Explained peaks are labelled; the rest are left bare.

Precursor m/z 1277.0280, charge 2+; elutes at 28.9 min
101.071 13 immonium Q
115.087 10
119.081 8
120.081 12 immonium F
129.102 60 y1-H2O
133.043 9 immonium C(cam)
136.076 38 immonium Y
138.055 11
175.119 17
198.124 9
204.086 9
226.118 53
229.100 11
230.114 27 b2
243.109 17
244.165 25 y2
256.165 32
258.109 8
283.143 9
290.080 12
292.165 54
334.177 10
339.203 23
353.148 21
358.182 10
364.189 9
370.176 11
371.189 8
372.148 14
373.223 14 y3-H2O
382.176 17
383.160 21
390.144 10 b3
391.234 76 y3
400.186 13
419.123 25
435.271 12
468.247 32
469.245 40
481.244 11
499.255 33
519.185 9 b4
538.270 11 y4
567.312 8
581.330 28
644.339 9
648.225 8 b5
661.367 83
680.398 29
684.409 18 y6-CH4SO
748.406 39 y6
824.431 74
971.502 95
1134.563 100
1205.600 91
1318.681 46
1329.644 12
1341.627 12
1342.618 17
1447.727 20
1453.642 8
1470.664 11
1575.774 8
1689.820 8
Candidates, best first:
  TQC(cam)EEYC(cam)IQGDNC(cam)FPIM(ox)FPK	fairly high, 90%
Mods: carbamidomethylation on C3, carbamidomethylation on C7, carbamidomethylation on C13 and oxidation on M17 | Error: -2.6 ppm | Explained intensity: 23% | Cleavages seen: 8 of 19 | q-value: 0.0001 | Measured neutral mass: 2552.041 Da | Residues the ladder does not order: T1-Q2, Y6-F14, P15-I16, P19-K20

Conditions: Protease used: trypsin. The instrument in this experiment was Orbitrap Exploris 480.